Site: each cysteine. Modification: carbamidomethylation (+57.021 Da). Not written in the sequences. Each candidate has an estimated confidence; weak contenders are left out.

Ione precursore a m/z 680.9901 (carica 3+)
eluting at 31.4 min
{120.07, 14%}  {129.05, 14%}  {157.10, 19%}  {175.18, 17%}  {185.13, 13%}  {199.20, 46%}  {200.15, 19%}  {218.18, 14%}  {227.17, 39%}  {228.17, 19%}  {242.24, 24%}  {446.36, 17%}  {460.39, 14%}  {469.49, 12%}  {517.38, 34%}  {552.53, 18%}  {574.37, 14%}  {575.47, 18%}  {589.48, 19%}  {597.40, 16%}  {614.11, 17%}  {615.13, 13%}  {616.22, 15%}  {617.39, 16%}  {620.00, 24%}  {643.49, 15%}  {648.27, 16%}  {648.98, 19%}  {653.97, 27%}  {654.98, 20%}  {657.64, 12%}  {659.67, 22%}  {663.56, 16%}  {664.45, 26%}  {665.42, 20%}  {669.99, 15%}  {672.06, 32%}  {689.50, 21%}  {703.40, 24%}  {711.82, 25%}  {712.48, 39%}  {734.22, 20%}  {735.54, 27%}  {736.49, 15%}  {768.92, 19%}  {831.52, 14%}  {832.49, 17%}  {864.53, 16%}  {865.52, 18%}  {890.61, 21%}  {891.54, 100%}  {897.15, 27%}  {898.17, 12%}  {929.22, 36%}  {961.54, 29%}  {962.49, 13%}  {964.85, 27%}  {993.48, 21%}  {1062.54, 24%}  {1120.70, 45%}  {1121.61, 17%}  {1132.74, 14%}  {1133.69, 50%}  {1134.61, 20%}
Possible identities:
1. LADM(+15.99)QHAHQEEAFGALTR	0.99
Modifications: oxidation on M4 | Elemental formula: C86H133N27O29S | Calculated monoisotopic mass: 2039.9483 Da | Share of listed intensity explained: 31% | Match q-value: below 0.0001 | Organism: Toxoplasma gondii | Observed mass: 2039.948 Da | Residues whose order the peaks leave open: D3-Q5, A7-Q9, A15-T17
Ion assignments: 175.18 is y1; 460.39 is y4; 517.38 is y5; 664.45 is y6; 735.54 is y7; 864.53 is y8; 993.48 is y9; 734.22 is y13^2+; 929.22 is y16^2+; 620.00 is y16^3+; 964.85 is y17^2+; 185.13 is b2; 712.48 is b6; 653.97 is b11^2+; 689.50 is b12^2+; 157.10 is a2 or y1-H2O; 575.47 is b5 or y15-H2O^3+; 589.48 is b10^2+ or b16^3+; 120.07 is imm. F; 736.49 is y7 13C

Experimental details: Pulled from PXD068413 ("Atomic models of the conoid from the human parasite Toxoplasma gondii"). Sample source (organism): Toxoplasma gondii. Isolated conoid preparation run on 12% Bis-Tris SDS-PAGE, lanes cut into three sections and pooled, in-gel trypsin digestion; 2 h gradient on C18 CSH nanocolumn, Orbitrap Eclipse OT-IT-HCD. Digested with trypsin. Mass spectrometer used: Orbitrap Eclipse. Fragment tolerance: 0.5 m/z.